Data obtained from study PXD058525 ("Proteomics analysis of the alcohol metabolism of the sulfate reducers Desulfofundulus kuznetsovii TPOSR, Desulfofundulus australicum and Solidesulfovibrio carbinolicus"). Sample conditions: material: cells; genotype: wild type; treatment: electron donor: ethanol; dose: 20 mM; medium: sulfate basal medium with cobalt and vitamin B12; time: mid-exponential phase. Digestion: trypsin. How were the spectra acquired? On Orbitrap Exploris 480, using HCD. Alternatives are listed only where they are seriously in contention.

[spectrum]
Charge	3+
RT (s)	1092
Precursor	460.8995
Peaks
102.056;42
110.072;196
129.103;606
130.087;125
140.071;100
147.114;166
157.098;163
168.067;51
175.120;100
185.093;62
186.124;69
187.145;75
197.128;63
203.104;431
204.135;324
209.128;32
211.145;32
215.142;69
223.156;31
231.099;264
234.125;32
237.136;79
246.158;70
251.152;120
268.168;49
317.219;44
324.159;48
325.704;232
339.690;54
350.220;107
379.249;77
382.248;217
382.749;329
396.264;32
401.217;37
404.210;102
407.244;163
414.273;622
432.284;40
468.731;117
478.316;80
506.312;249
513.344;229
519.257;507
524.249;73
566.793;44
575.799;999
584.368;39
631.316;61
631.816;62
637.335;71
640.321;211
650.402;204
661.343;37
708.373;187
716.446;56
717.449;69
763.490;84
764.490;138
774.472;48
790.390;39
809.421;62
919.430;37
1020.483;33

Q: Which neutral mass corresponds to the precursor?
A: Applying (m/z − 1.00728) × 3 yields 1379.677 Da.

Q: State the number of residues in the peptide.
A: 11 residues long.

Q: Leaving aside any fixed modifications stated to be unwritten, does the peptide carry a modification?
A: The answer is no.

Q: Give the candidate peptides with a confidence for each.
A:
1. TELTEEAFRER, 99%

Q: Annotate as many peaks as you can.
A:
  102.056 imm(E)
  175.120 y1
  203.104 a2
  231.099 b2
  339.690 y5^2
  404.210 y6^2
  468.731 y7^2
  519.257 y8^2
  566.793 y9-H2O^2
  575.799 y9^2
  631.316 y10-H2O^2
  631.816 y10-H2O^2 13C
  640.321 y10^2
  661.343 y5-NH3
  790.390 y6-NH3
  919.430 y7-NH3
  1020.483 y8-NH3
Further peaks fit a co-eluting peptide: LTALYDAR, charge 2, m/z 461.76; its peaks: b2 215.142, y2 246.158, y4 524.249, y5 637.335, y6 708.373, y7 809.421